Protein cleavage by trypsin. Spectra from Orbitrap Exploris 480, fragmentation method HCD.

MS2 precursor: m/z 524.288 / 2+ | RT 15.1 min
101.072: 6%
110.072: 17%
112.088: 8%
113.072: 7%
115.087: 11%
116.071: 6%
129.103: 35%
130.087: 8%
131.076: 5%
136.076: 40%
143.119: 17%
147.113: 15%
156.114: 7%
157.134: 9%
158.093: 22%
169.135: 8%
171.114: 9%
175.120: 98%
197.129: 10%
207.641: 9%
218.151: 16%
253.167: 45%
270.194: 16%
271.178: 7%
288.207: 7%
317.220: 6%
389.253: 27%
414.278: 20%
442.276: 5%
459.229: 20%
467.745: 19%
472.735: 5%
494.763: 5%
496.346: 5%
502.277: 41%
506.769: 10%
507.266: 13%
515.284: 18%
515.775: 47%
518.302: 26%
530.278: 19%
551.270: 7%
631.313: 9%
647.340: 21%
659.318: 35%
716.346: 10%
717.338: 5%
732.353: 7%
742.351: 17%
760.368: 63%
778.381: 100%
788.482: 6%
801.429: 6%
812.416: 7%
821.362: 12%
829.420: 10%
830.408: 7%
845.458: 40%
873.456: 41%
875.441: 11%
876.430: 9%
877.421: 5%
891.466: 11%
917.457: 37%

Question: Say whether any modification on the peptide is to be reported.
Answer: The answer is no.

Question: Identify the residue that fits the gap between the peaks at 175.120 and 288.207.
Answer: The match is leucine or isoleucine (L/I): gap 113.087, residue mass 113.084.

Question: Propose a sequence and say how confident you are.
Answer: IRMEETIR (very strong, 99%)

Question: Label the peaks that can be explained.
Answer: 175.120 y1, 288.207 y2, 389.253 y3, 518.302 y4, 647.340 y5, 778.381 y6, 467.745 y7^2, 270.194 b2, 530.278 b4, 659.318 b5, 760.368 b6, 873.456 b7, 158.093 y1-NH3, 271.178 y2-NH3, 917.457 y7-NH3, 459.229 y7-NH3^2, 253.167 b2-NH3, 845.458 a7, 515.284 parent-H2O^2, 515.775 parent-NH3^2, 112.088 Imm-R-NH3